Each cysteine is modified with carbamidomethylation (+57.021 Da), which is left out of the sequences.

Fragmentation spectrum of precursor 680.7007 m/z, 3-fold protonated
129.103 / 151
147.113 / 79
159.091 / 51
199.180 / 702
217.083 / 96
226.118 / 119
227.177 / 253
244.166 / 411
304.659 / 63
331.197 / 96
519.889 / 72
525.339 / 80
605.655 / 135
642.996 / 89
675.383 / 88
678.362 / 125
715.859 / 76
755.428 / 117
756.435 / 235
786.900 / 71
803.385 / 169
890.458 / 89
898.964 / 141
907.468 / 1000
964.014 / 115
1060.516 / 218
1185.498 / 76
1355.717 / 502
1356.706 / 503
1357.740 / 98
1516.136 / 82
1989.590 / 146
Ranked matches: {"LLSENKPVVEKDELDSPK": 0.90}
Calculated mass: 2039.0787 Da
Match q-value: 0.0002
Protein: GRIP and coiled-coil domain-containing protein 2-like isoform X1 (LOC113492738, A0A7E5VCZ7)
Taxon: Trichoplusia ni
Precursor neutral mass: 2039.080 Da
Fragment assignments:
mz,ion
147.113,y1
244.166,y2
331.197,y3
803.385,y7
1060.516,y9
1355.717,y12
678.362,y12 2+
907.468,y16 2+
964.014,y17 2+
227.177,b2
898.964,b16 2+
129.103,y1-H2O
890.458,b16-NH3 2+
199.180,a2
217.083,SE internal

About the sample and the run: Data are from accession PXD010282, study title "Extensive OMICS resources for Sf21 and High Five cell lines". Organisms in this study: Spodoptera frugiperda and Trichoplusia ni. Experimental condition: strain: High Five; material: cells; extract: tryptic peptides, high pH reversed-phase prefractionated; method: MaxQuant Andromeda peak list, HCD FTMS. Proteolytic enzyme: trypsin. Charge deconvolution was applied to those fragments whose charge was readable.